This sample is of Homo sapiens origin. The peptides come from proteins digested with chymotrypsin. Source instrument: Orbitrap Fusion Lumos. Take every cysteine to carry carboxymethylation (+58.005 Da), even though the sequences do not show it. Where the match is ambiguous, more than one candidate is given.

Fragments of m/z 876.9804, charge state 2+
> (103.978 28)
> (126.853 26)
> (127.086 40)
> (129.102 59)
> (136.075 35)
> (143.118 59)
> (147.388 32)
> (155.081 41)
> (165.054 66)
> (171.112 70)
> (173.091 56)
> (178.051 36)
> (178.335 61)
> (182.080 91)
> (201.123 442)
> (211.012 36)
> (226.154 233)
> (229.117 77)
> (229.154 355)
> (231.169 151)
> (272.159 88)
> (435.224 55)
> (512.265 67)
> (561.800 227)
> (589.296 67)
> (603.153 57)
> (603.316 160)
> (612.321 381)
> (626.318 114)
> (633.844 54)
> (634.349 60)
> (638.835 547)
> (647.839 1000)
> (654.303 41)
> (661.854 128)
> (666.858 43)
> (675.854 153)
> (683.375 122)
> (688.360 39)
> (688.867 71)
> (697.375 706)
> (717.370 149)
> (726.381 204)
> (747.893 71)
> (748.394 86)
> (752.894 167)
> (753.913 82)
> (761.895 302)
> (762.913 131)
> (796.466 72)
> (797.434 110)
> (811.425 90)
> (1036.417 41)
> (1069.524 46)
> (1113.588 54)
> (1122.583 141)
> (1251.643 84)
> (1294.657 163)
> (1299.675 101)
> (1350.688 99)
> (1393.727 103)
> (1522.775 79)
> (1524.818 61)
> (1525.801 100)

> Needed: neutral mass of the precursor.
1751.946 Da = 2 × (m/z − 1.00728).

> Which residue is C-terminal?
L/I, leucine or isoleucine.

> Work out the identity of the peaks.
231.169  y2
1113.588  y10
1299.675  y12
1524.818  y14
762.913  y14++
229.117  b2
796.466  b7
1122.583  b10
561.800  b10++
1251.643  b11
626.318  b11++
1350.688  b12
675.854  b12++
726.381  b13++
1522.775  b14
761.895  b14++
811.425  b15++
753.913  y14-H2O++
666.858  b12-H2O++
717.370  b13-H2O++
752.894  b14-H2O++
201.123  a2
272.159  int. VTA

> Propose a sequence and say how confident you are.
* DIPKSVRPNDEVTAVL | secure, 99%

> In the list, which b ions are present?
b2, b7, b10, b11, b12, b13, b14 and b15.